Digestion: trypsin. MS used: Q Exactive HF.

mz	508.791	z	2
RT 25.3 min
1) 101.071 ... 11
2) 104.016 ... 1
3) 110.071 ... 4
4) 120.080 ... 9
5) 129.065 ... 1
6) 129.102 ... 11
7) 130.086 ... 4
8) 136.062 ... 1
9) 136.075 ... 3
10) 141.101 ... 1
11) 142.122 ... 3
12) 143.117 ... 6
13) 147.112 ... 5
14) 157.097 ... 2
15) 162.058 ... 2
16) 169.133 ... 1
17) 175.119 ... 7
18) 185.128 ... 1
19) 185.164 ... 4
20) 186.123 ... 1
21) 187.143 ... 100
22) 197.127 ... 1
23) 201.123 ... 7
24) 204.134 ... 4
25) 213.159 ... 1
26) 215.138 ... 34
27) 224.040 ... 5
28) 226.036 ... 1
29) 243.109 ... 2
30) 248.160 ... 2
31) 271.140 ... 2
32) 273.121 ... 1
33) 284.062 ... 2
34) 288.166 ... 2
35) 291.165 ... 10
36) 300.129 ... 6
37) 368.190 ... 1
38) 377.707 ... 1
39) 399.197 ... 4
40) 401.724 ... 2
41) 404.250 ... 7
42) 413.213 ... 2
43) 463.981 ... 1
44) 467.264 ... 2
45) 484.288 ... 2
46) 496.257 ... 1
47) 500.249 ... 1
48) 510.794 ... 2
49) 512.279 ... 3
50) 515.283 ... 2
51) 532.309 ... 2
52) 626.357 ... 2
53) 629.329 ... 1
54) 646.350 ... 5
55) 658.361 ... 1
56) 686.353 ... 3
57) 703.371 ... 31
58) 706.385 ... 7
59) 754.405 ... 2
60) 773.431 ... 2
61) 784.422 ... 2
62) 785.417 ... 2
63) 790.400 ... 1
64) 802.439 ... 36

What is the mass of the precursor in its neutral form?
It is 1015.567 Da, since (m/z − 1.00728) × 2 gives that value.

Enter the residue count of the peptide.
It has 10 residues.

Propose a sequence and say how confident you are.
TLVGNQLSGK
Confidence: almost certain, 99%

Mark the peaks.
[(101.07, "imm Q"), (129.10, "y(1)-18"), (130.09, "y(1)-17"), (147.11, "y(1)"), (157.10, "VG internal"), (185.16, "LV-28 internal"), (186.12, "y(2)-18"), (187.14, "a(2)"), (197.13, "b(2)-18"), (201.12, "LS internal"), (204.13, "y(2)"), (213.16, "LV internal"), (215.14, "b(2)"), (243.11, "NQ internal"), (271.14, "VGN internal"), (291.17, "y(3)"), (300.13, "GNQ internal"), (399.20, "VGNQ internal"), (401.72, "y(8)^2"), (404.25, "y(4)"), (413.21, "GNQL internal"), (467.26, "b(5)-18"), (515.28, "y(5)-17"), (532.31, "y(5)"), (629.33, "y(6)-17"), (646.35, "y(6)"), (703.37, "y(7)"), (784.42, "y(8)-18"), (785.42, "y(8)-17"), (802.44, "y(8)")]

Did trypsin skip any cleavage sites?
Count: 0.

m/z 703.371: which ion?
m/z 703.371 is identified as y(7), representing the last 7 residues (GNQLSGK), charge 1+.

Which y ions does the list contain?
y1, y2, y3, y4, y5, y6, y7 and y8.

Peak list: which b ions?
b2.